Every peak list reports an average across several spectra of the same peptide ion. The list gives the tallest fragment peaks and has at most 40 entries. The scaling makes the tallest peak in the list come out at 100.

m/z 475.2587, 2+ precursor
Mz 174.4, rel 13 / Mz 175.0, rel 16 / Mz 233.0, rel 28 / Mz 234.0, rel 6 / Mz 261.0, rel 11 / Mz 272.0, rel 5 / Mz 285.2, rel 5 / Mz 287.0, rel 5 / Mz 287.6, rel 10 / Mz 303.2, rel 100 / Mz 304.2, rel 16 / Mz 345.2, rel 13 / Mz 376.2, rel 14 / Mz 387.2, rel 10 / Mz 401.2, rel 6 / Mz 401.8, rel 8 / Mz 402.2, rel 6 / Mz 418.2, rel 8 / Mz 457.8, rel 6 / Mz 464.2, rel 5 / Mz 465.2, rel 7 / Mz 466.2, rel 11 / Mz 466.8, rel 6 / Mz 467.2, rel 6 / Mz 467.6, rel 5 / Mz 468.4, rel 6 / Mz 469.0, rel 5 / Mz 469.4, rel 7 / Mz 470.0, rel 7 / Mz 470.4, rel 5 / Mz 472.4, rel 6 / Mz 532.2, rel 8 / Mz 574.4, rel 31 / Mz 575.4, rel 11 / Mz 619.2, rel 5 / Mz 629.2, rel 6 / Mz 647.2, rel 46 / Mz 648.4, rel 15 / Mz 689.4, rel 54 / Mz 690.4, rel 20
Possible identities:
* FLDGVDKR [0.99]
Chemical formula: C42H68N12O13; Bond coverage: 6 of 7; Residues the ladder does not order: G4-V5
Labelled peaks: 303.2 y2 | 689.4 y6 | 647.2 b6 | 574.4 y5 | 233.0 a2 | 690.4 y6 13C | 175.0 y1 | 376.2 b3 | 345.2 y6^2+ | 466.2 parent-H2O^2+ | 261.0 b2 | 575.4 y5 13C | 287.6 y5^2+ | 418.2 y3 | 532.2 b5 | 401.8 y7^2+ | 401.2 y3-NH3 | 629.2 b6-H2O | 285.2 y2-H2O

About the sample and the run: Sample from Danio rerio. The experiment used CID for fragmentation. Fragments were measured at unit resolution, so match them within 0.5 m/z.